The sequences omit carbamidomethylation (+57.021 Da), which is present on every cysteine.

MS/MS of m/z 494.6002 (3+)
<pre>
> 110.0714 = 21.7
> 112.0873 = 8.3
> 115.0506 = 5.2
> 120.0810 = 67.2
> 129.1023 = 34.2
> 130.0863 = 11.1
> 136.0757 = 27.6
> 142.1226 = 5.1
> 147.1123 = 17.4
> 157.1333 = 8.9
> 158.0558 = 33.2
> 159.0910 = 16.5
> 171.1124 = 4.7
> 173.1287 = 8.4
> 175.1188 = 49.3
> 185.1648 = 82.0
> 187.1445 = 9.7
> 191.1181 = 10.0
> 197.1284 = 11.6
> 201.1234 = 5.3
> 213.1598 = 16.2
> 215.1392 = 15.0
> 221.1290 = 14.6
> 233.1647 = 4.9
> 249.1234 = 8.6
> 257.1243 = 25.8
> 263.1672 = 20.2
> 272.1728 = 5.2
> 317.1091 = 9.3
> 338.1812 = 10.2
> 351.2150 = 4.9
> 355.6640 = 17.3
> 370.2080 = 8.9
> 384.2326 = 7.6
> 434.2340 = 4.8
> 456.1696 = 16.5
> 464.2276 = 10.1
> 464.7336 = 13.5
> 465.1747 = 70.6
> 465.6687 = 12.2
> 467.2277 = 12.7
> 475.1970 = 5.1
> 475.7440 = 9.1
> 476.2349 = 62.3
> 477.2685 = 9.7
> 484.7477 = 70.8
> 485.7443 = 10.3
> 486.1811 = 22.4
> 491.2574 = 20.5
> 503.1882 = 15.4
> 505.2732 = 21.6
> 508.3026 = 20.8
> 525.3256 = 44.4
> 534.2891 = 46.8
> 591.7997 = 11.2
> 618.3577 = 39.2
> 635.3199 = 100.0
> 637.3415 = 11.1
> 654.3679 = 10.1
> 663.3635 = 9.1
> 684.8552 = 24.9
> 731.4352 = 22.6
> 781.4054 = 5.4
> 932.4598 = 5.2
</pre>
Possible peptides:
- LVSDNWIEPPRR - almost certain, 99%
Modifications: none
Theoretical neutral mass: 1480.7787 Da
Precursor error: +0.1 ppm
Explained intensity: 38%
Assignments: 635.3199 y10^2 | 185.1648 a2 | 175.1188 y1 | 534.2891 y8^2 | 525.3256 y4 | 684.8552 y11^2 | 508.3026 y4-NH3 | 263.1672 y4^2 | 159.0910 imm(W) | 213.1598 b2 | 503.1882 int. SDNW | 591.7997 y9^2 | 637.3415 y5-NH3 | 654.3679 y5 | 477.2685 y7^2 | 317.1091 int. SDN | 112.0873 imm(R-NH3) | 384.2326 y6^2 | 351.2150 int. PPR

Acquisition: Proteins were proteolysed with trypsin. The peptides were measured on Q Exactive.